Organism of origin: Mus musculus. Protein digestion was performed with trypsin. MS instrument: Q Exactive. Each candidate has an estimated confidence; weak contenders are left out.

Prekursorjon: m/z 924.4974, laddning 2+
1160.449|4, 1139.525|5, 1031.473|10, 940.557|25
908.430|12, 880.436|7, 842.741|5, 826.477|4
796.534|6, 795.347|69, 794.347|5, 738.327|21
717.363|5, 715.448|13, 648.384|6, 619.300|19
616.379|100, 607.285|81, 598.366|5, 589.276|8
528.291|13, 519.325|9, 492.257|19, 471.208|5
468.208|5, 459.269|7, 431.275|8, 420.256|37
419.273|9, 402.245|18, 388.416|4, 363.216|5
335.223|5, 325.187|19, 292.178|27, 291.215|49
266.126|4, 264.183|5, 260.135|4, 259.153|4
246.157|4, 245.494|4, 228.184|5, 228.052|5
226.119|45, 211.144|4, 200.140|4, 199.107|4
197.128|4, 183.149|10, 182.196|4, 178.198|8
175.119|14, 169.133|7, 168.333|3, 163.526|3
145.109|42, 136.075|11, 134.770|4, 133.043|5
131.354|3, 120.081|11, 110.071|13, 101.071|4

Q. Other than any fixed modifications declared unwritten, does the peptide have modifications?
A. Yes, this peptide carries an iTRAQ 4-plex tag on the N-terminus and an iTRAQ 4-plex tag on K14.

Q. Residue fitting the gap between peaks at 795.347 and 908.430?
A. gap=113.083; residue=leucine or isoleucine (L/I); residue mass=113.084

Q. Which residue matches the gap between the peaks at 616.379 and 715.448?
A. Subtraction gives 99.069, which matches the residue mass of valine (V) (99.068).

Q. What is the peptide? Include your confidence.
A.
#1 [iTRAQ4plex]-FAEDMGIPQVPVEK[iTRAQ4plex] (0.99)

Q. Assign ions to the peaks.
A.
| m/z | ion |
|---|---|
| 101.071 | immonium Q |
| 120.081 | immonium F |
| 145.109 | intact tag |
| 169.133 | internal VP-CO |
| 183.149 | internal IP-CO |
| 197.128 | internal VP |
| 211.144 | internal IP |
| 226.119 | internal PQ |
| 264.183 | a1 |
| 291.215 | y1 |
| 292.178 | b1 |
| 325.187 | internal PQV |
| 335.223 | a2 |
| 363.216 | b2 |
| 402.245 | y2-H2O |
| 420.256 | y2 |
| 492.257 | b3 |
| 519.325 | y3 |
| 589.276 | b4-H2O |
| 598.366 | y4-H2O |
| 607.285 | b4 |
| 616.379 | y4 |
| 715.448 | y5 |
| 738.327 | b5 |
| 795.347 | b6 |
| 826.477 | y6-NH3 |
| 880.436 | a7 |
| 908.430 | b7 |
| 940.557 | y7 |

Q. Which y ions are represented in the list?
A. y1, y2, y3, y4, y5 and y7.

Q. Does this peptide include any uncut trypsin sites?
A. Zero missed sites.

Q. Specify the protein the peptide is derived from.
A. Isoaspartyl peptidase/L-asparaginase (Asrgl1, Q8C0M9), residues 142 to 155.

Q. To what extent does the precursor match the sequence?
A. A theoretical m/z of 924.4944 puts the error at +3.2 ppm.